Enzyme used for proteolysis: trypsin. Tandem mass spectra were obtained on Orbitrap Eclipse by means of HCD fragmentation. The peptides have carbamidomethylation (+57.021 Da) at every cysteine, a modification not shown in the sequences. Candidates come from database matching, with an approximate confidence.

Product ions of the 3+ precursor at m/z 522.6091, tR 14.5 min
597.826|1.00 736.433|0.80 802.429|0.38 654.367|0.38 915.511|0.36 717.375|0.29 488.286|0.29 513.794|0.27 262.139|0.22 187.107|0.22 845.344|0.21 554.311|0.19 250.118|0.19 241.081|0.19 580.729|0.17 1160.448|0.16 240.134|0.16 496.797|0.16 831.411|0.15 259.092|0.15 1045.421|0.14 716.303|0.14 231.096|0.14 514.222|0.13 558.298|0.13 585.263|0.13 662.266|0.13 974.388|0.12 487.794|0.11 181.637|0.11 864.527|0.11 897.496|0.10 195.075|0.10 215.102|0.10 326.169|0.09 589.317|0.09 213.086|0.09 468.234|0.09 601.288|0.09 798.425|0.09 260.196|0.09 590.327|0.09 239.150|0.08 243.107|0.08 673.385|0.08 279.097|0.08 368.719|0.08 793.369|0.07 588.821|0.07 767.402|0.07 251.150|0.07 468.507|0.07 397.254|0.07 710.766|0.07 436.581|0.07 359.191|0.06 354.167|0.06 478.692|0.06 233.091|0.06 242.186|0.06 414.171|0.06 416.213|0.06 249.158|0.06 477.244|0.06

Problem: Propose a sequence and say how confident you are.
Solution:
* EEISDQKPIEHIK: 99%

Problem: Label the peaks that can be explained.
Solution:
mz,ion
597.826,y10(2+)
736.433,y6
654.367,y11(2+)
488.286,y8-17(2+)
554.311,y9(2+)
241.081,b2-18
496.797,y8(2+)
259.092,b2
231.096,a2
487.794,y8-18(2+)
864.527,y7
589.317,y10-17(2+)
260.196,y2
590.327,internal PIEHI
368.719,y6(2+)
588.821,y10-18(2+)
251.150,internal HI
397.254,y3
436.581,y11(3+)
354.167,b3-18
477.244,internal PIEH
Probable co-eluting peptide: KLEEQLGVK (2+, m/z 522.31): b2 242.186, y6 673.385, y7 802.429, b8 897.496, y8 915.511